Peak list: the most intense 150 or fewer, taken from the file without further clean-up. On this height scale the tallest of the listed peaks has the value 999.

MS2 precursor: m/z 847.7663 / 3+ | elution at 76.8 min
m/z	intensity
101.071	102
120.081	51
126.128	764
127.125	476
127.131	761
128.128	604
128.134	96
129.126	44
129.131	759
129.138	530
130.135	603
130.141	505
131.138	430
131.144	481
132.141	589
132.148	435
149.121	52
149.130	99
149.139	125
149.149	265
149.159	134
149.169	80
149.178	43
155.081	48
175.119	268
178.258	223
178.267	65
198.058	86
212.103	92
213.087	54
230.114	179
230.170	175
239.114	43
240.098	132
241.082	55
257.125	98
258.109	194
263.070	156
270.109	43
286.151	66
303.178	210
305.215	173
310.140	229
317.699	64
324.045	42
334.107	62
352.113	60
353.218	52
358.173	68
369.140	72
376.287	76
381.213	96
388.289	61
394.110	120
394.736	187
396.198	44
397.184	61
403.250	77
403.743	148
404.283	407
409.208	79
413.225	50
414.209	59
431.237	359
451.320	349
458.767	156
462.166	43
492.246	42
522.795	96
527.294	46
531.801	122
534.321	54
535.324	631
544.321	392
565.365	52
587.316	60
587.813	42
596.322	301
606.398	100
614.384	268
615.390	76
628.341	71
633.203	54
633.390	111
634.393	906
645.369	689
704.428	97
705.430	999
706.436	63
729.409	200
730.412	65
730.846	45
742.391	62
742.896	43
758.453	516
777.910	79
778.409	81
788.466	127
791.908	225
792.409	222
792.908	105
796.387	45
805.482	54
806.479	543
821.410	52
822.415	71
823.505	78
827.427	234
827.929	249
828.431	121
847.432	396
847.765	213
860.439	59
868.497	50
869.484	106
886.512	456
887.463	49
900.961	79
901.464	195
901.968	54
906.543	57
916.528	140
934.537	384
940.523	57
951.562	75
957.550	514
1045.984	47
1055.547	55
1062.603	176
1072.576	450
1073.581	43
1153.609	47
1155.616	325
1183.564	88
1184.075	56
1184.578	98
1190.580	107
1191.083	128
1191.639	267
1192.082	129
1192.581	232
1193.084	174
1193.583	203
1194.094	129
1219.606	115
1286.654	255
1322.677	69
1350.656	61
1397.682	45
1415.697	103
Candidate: [TMTpro]-VMVATQQEMM[Oxidation]DAQLTLQQR [probable, 95%]
Formula: C99[13C]7H182N28[15N]2O35S3; Monoisotopic mass: 2540.2722 Da; Precursor error: +1.9 ppm; Bonds covered: 18 of 18; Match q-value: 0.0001; Protein match: NADH dehydrogenase [ubiquinone] 1 beta subcomplex subunit 7 (Ndufb7, Q9CR61); Protein's organism: Mus musculus; Stretches of unproven order: none
Peak identities:
101.071 → immonium Q
126.128 → tag reporter
127.125 → tag reporter
127.131 → tag reporter
128.128 → tag reporter
128.134 → tag reporter
129.126 → tag reporter
129.131 → tag reporter
129.138 → tag reporter
130.135 → tag reporter
130.141 → tag reporter
131.138 → tag reporter
131.144 → tag reporter
132.141 → tag reporter
132.148 → tag reporter
175.119 → y1
212.103 → int(TQ-H2O)
230.114 → int(TQ)
240.098 → int(QE-H2O)
257.125 → int(QQ)
258.109 → int(QE)
263.070 → int(M[Oxidation]D)
286.151 → y2-NH3
303.178 → y2
305.215 → tag ion
334.107 → int(M[Oxidation]DA)
358.173 → int(TQQ)
376.287 → a1
394.110 → int(MM[Oxidation]D)
404.283 → b1
413.225 → y3-H2O
414.209 → y3-NH3
431.237 → y3
462.166 → int(M[Oxidation]DAQ)
527.294 → y4-NH3
535.324 → b2
544.321 → y4
606.398 → a3
628.341 → y5-NH3
634.393 → b3
645.369 → y5
705.430 → b4
706.436 → b4 isotope
758.453 → y6
788.466 → b5-H2O
806.479 → b5
847.765 → precursor+++
868.497 → y7-H2O
869.484 → y7-NH3
886.512 → y7
906.543 → a6
916.528 → b6-H2O
934.537 → b6
940.523 → y8-NH3
957.550 → y8
1055.547 → y9-NH3
1062.603 → b7
1072.576 → y9
1073.581 → y9 isotope
1155.616 → y10-CH4SO
1191.639 → b8
1219.606 → y10
1286.654 → y11-CH4SO
1322.677 → b9
1350.656 → y11
1415.697 → y12-CH4SO

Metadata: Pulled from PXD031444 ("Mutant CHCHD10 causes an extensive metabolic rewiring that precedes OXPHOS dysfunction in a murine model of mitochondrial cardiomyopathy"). The sample was obtained from Mus musculus. The sample: material: heart. Proteolytic enzyme: trypsin. The peptide ions were fragmented by HCD; the mass spectrometer was Orbitrap Fusion Lumos.